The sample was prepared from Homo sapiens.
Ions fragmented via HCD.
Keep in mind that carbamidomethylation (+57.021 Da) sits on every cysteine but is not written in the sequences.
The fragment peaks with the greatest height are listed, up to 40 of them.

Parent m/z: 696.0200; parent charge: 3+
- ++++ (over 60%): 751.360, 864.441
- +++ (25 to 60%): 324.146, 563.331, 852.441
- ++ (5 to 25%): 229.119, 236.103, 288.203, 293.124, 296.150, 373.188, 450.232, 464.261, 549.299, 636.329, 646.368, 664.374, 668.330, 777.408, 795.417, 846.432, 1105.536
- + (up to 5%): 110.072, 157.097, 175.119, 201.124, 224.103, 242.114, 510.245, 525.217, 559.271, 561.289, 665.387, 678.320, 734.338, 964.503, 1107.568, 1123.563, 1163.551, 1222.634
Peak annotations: imm H (110.072), y1+ (175.119), VT internal (201.124), GPS-H2O internal (224.103), IN(+0.98) internal (229.119), GPS internal (242.114), y4+ (450.232), b4+ (464.261), y5+ (549.299), b5+ (563.331), y6+ (636.329), b6-H2O+ (646.368), b6+ (664.374), y7-NH3+ (734.338), y7+ (751.360), b7-H2O+ (777.408), b7+ (795.417), y8-H2O+ (846.432), b8+ (852.441), y8+ (864.441), b11-H2O+ (1105.536), b11+ (1123.563), b12+ (1222.634)
Best match: HINVVTMGPSSVIN(+0.98)SVSTSR (90%)
PTMs: deamidation on N14
Formula: C87H148N26O31S
Monoisotopic mass: 2085.0525 Da
Mass error: -6.8 ppm
Share of listed intensity explained: 79%
Observed mass: 2085.038 Da